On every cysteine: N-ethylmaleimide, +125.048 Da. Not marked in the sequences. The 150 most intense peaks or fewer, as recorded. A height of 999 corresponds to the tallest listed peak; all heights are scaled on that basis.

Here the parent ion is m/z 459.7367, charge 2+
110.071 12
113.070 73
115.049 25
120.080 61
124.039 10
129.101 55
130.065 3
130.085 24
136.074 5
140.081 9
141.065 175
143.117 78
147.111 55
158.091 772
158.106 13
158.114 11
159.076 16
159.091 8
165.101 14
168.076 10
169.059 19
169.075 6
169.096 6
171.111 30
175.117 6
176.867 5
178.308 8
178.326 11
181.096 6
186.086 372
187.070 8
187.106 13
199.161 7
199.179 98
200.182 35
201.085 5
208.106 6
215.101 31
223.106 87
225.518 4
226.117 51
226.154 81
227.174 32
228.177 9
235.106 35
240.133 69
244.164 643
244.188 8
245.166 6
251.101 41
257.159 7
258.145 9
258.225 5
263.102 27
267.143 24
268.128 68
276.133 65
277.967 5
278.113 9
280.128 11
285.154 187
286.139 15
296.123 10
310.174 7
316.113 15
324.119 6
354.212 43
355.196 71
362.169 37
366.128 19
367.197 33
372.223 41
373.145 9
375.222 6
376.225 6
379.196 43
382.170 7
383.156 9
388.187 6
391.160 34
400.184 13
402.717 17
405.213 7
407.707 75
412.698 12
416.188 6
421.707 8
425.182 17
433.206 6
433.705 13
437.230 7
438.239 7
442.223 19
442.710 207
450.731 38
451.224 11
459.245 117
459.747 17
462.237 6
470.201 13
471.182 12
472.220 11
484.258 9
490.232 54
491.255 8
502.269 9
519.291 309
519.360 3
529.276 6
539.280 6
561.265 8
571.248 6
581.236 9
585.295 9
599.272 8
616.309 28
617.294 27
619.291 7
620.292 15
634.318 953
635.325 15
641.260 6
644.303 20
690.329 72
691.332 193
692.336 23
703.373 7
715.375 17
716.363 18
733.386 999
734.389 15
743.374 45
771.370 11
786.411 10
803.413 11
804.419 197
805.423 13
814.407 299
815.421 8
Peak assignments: 147.111 y1 +K | 244.164 y2 +P | 372.223 y3 +Q | 519.291 y4 +F | 634.318 y5 +D | 733.386 y6 +V | 367.197 y6^2 | 804.419 y7 +A | 402.717 y7^2 | 186.086 b2 +NA | 285.154 b3 +V | 400.184 b4 +D | 129.101 y1-H2O | 130.085 y1-NH3 | 226.154 y2-H2O | 354.212 y3-H2O | 355.196 y3-NH3 | 502.269 y4-NH3 | 616.309 y5-H2O | 617.294 y5-NH3 | 715.375 y6-H2O | 716.363 y6-NH3 | 786.411 y7-H2O | 168.076 b2-H2O | 169.059 b2-NH3 | 267.143 b3-H2O | 268.128 b3-NH3 | 382.170 b4-H2O | 383.156 b4-NH3 | 158.091 a2 | 257.159 a3 | 450.731 p-H2O^2 | 451.224 p-NH3^2 | 143.117 internal-AV-CO | 171.111 internal-AV | 187.106 internal-VD-CO | 215.101 internal-VD | 226.117 internal-QP | 235.106 internal-DF-CO | 263.102 internal-DF | 276.133 internal-FQ | 286.139 internal-AVD | 362.169 internal-VDF | 391.160 internal-DFQ | 433.206 internal-AVDF | 490.232 internal-VDFQ | 120.080 imm. F | 245.166 y2 isotope | 635.325 y5 isotope | 734.389 y6 isotope | 805.423 y7 isotope
Top candidate: NAVDFQPK
Confidence: firm
Mods: none
Monoisotopic mass: 917.4607 Da
Share of listed intensity explained: 71%

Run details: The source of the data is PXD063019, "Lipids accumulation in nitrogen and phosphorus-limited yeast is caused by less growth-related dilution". The study's record names Yarrowia lipolytica and Rhodotorula toruloides. Recorded for this sample: strain: IFO0880; material: cells; method: label-free data-dependent acquisition, Orbitrap Fusion Lumos. Protein cleavage by trypsin. Peptides were fragmented with HCD.